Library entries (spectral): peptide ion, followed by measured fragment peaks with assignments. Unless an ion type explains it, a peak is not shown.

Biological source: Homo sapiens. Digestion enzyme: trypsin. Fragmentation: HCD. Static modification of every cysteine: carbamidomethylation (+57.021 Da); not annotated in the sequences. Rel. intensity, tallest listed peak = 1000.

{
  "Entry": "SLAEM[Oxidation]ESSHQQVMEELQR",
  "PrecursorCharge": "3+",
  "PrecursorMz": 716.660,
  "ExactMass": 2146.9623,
  "moz": [173.129,201.123,974.430,110.072,942.428,874.389,805.388,272.160,674.348,175.119,201.087,939.410,938.910,173.093,545.302,842.395,904.457,102.055,736.349,965.924,657.319,416.262,800.869,906.916,401.204,101.071,1160.574],
  "ab": [1000,483,254,144,140,138,137,133,123,121,120,108,84,83,68,62,59,54,53,53,52,51,50,49,47,45,45],
  "ann": ["a2","b2","y16 2+","imm. H","y16-CH4SO 2+","y14 2+","y6","b3","y5","y1","internal AE","y15 2+ isotope","y15 2+","internal AE-CO","y4","y14-CH4SO 2+","y7","imm. E","y12 2+","y16-NH3 2+","y5-NH3","y3","y13 2+","y15-CH4SO 2+","b4","imm. Q","y9"]
}
How sure: almost certain

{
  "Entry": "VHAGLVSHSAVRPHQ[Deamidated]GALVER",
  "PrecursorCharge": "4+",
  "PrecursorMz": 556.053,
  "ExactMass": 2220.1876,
  "moz": [710.888,662.363,531.539,531.288,237.135,822.934,110.072,667.371,779.417,638.682,519.948,548.958,551.804,209.140,582.318,242.151,175.119,872.469,702.380,308.172,814.428,478.277,631.853,708.050,552.054,644.372,209.104,1007.529,581.980,551.552],
  "ab": [1000,750,689,566,453,451,368,350,246,215,171,148,128,125,122,121,115,111,103,97,96,95,94,87,85,83,80,77,73,70],
  "ann": ["y13 2+","y19 3+","y20 4+ isotope","y20 4+","b2","y15 2+","imm. H","y12 2+","y14 2+","y18 3+","y14 3+","y15 3+","parent-NH3 4+","a2","y10 2+","internal AGL","y1","y16 2+","y13-NH3 2+","b3","y15-NH3 2+","b5","y11 2+","y20 3+","parent-NH3 4+ isotope","y6","internal HA","y9","y16 3+","parent-H2O 4+"]
}
How sure: almost certain